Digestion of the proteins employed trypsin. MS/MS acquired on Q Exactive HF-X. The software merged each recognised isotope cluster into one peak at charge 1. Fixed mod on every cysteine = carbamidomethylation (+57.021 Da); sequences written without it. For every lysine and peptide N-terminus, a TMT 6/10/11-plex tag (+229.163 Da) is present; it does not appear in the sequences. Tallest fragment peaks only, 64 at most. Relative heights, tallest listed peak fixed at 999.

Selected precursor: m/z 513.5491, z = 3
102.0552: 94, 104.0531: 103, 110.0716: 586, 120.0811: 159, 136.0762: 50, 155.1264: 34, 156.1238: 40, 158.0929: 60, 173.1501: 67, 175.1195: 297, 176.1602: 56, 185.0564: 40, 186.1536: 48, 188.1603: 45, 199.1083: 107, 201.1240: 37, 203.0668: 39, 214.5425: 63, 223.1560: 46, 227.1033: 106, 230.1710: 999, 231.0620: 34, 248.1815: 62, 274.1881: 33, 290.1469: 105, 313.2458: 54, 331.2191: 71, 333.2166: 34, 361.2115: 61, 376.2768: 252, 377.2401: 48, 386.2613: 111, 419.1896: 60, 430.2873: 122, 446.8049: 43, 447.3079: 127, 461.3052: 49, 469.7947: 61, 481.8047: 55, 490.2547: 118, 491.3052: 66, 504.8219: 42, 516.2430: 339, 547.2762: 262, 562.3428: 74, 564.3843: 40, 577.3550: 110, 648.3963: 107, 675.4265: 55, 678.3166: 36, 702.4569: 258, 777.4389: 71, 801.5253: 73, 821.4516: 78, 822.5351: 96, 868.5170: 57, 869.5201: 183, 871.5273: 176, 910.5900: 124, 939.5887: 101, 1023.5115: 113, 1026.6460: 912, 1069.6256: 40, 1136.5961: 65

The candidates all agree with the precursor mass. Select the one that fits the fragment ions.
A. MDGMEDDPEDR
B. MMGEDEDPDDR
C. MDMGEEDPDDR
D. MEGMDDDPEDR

D, peptide MEGMDDDPEDR. Compare the matched b and y ions: 5 for A, 4 for B, 3 for C and 8 for D.

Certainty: 99%
Fragment annotation:
102.0552	imm E
104.0531	imm M
158.0929	y_1-NH3
175.1195	y_1
230.1710	tag ion
290.1469	y_2
333.2166	a_1
361.2115	b_1
419.1896	y_3
490.2547	b_2
516.2430	y_4
547.2762	b_3
678.3166	b_4